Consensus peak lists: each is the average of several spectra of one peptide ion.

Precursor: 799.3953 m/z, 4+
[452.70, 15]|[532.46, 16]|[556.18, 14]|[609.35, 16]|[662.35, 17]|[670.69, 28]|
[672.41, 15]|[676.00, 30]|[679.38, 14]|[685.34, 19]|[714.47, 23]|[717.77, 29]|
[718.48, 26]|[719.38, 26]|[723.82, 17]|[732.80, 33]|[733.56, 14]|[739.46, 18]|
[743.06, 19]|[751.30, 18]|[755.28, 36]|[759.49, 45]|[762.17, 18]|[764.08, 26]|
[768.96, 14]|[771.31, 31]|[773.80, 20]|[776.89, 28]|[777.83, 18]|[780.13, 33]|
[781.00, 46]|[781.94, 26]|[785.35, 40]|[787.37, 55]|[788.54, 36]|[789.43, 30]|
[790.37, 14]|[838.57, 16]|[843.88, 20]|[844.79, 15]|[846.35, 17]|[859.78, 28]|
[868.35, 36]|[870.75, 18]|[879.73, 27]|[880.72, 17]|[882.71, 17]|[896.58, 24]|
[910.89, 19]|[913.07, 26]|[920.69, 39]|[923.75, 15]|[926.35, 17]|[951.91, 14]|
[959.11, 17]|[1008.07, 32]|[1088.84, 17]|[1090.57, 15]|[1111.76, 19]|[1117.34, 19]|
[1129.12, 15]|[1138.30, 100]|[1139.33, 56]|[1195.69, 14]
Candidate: [iTRAQ8plex]-VAATASDPAPLQFLAPYSGC[Carbamidomethyl]AMGEYFR
Probability: 90%
PTMs: an iTRAQ 8-plex tag on the N-terminus and carbamidomethylation on C20
Chemical formula: C137[13C]7H216N35[15N]O42S2
Calculated mass: 3193.5519 Da
Matched intensity: 21%
Bonds covered: 6 of 26
Protein's organism: Arabidopsis thaliana
Stretches of unproven order: V1-A5, P8-L14, P16-S18, G19-R27
Interpreted peaks: 1138.30 y20++, 787.37 b13++ or b6-H2O+, 920.69 b7+, 755.28 y13++, 879.73 b15++, 718.48 b5+, 843.88 b14++, 1090.57 y9+, 1195.69 y21++

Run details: Organism of origin: Arabidopsis thaliana. The experiment used CID for fragmentation. Fragment tolerance: 0.5 m/z.